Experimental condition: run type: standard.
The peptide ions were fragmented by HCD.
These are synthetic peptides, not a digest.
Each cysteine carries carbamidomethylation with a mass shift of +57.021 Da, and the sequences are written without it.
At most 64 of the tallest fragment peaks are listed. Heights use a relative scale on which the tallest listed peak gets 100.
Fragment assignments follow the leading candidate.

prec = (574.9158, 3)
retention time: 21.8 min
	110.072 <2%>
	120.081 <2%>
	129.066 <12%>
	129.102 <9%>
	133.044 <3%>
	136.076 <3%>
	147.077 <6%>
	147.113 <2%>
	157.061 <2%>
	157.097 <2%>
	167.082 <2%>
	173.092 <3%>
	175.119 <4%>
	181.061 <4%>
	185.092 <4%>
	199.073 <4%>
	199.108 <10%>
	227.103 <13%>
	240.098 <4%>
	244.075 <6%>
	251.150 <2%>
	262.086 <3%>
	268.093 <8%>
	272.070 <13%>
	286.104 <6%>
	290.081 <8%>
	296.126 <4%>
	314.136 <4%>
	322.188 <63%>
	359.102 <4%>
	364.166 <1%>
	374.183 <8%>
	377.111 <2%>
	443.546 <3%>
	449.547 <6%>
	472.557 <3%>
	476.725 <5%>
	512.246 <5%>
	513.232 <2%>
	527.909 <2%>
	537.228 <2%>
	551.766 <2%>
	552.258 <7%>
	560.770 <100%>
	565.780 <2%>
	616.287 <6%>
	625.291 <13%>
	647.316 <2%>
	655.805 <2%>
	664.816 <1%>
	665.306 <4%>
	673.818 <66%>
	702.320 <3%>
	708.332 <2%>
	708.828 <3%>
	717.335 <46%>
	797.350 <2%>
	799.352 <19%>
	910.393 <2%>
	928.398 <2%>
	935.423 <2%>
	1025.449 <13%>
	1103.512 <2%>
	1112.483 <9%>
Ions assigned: 175.119 = y1, 322.188 = y2, 476.725 = y8++, 512.246 = y9++, 560.770 = y10++, 625.291 = y11++, 673.818 = y12++, 449.547 = y12+++, 717.335 = y13++, 797.350 = y14++, 290.081 = b2, 377.111 = b3, 935.423 = y8-NH3, 1103.512 = y10-NH3, 551.766 = y10-H2O++, 552.258 = y10-NH3++, 616.287 = y11-H2O++, 664.816 = y12-H2O++, 665.306 = y12-NH3++, 708.332 = y13-H2O++, 272.070 = b2-H2O, 359.102 = b3-H2O, 262.086 = a2, 129.066 = internal-AG, 157.097 = internal-SP-CO, 167.082 = internal-SP-H2O, 185.092 = internal-SP, 199.108 = internal-PE-CO, 227.103 = internal-PE, 296.126 = internal-SPE-H2O, 314.136 = internal-SPE, 120.081 = immonium F, 133.044 = immonium C(cam), 708.828 = y13-H2O++ isotope
Top hit: ECSPEPAGCAARDFR
Match probability: 0.99
PTMs: only the fixed ones; Calculated monoisotopic mass: 1721.7250 Da; Error: +0.3 ppm; Cleavages seen: 9 of 14